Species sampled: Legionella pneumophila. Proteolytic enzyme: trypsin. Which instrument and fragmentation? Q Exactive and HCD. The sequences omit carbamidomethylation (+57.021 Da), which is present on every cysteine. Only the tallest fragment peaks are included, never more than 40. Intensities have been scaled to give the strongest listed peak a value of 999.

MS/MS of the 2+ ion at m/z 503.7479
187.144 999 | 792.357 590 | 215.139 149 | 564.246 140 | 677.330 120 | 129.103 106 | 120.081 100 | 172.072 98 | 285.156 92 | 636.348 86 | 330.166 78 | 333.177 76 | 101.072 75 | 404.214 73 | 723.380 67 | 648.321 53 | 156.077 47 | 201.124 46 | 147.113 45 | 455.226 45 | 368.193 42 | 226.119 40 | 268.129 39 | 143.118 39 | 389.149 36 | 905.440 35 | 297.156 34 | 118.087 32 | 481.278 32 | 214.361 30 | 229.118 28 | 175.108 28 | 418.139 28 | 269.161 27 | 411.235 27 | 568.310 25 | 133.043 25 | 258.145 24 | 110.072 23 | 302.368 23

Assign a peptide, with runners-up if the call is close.
TLDICAGEK
Confidence: very strong, 99%
Could also be: n/a

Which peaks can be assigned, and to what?
y(1)-H2O: 129.103
immonium C(cam): 133.043
y(1): 147.113
a(2): 187.144
internal LD-CO: 201.124
b(2): 215.139
internal LD: 229.118
y(2)-H2O: 258.145
b(3): 330.166
y(3): 333.177
internal DIC: 389.149
y(4): 404.214
internal CAGE: 418.139
y(5): 564.246
y(6): 677.330
y(7): 792.357
y(8): 905.440

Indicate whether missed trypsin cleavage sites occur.
No.

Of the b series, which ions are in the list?
b2 and b3.

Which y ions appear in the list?
y1, y3, y4, y5, y6, y7 and y8.

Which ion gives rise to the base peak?
The peak at m/z 187.144 comes from a(2), that is, the first 2 residues (TL), charge 1+, minus CO.